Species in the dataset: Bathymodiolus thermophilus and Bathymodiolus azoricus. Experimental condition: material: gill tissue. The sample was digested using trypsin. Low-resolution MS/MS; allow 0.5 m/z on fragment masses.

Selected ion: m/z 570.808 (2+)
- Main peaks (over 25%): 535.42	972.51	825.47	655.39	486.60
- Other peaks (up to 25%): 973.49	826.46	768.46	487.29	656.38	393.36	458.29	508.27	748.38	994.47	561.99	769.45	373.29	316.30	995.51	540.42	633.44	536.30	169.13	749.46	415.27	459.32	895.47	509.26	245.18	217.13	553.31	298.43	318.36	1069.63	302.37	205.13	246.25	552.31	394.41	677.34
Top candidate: APFGIFDFVK - very strong, 99%
Modified residues: none; Theoretical neutral mass: 1139.6015 Da; Cleavages seen: 9 of 9; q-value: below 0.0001
Interpreted peaks:
169.13: b2
246.25: y2
316.30: b3
373.29: b4
393.36: y3
394.41: y3 isotope
458.29: a5
486.60: y8 2+
508.27: y4
509.26: y4 isotope
535.42: y9 2+
561.99: p-H2O 2+
633.44: b6
655.39: y5
656.38: y5 isotope
748.38: b7
749.46: b7 isotope
768.46: y6
769.45: y6 isotope
825.47: y7
826.46: y7 isotope
895.47: b8
972.51: y8
973.49: y8 isotope
994.47: b9
995.51: b9 isotope